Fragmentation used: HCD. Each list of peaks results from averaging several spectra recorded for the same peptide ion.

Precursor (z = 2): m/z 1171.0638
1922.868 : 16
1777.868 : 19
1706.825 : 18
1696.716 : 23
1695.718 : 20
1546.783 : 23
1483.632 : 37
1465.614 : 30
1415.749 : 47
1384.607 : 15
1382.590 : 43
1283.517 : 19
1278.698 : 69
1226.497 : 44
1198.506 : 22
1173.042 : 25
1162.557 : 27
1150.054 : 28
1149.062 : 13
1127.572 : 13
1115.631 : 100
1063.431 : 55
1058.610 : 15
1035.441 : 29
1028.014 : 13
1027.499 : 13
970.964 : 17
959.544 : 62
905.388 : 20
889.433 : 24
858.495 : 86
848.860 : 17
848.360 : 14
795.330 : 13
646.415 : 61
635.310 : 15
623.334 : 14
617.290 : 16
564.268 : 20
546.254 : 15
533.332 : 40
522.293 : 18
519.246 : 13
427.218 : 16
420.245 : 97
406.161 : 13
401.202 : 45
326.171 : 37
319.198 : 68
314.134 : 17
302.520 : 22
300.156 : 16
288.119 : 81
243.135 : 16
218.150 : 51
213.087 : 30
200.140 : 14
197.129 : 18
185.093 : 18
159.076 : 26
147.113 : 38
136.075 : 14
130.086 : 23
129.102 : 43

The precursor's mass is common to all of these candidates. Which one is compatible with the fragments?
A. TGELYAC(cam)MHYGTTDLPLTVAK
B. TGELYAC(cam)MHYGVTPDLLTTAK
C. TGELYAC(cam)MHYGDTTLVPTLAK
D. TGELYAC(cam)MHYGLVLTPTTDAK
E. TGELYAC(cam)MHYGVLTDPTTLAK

Option B. b and y ions matched to peaks: 22 for A, 31 for B, 21 for C, 21 for D and 24 for E.

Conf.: high
Explained peaks: 129.10 -> y1-H2O; 130.09 -> y1-NH3; 136.08 -> Imm-Y; 147.11 -> y1; 159.08 -> b2; 185.09 -> int. PD-CO; 200.14 -> y2-H2O; 213.09 -> int. PD; 218.15 -> y2; 243.14 -> int. EL; 288.12 -> b3; 300.16 -> int. GEL; 314.13 -> int. TPD; 319.20 -> y3; 326.17 -> int. PDL; 401.20 -> b4; 420.25 -> y4; 427.22 -> int. TPDL; 533.33 -> y5; 546.25 -> b5-H2O; 564.27 -> b5; 617.29 -> b6-H2O; 635.31 -> b6; 646.42 -> y6; 795.33 -> b7; 848.36 -> b15²⁺; 848.86 -> b15²⁺ 13C; 858.50 -> y8; 889.43 -> y16²⁺; 959.54 -> y9; 970.96 -> y17²⁺; 1027.50 -> y18²⁺; 1028.01 -> y18²⁺ 13C; 1035.44 -> a9; 1058.61 -> y10; 1063.43 -> b9; 1115.63 -> y11; 1162.56 -> precursor-NH3²⁺; 1198.51 -> a10; 1226.50 -> b10; 1278.70 -> y12; 1283.52 -> b11; 1382.59 -> b12; 1415.75 -> y13; 1465.61 -> b13-H2O; 1483.63 -> b13; 1546.78 -> y14; 1695.72 -> b15; 1696.72 -> b15 13C; 1706.83 -> y15; 1777.87 -> y16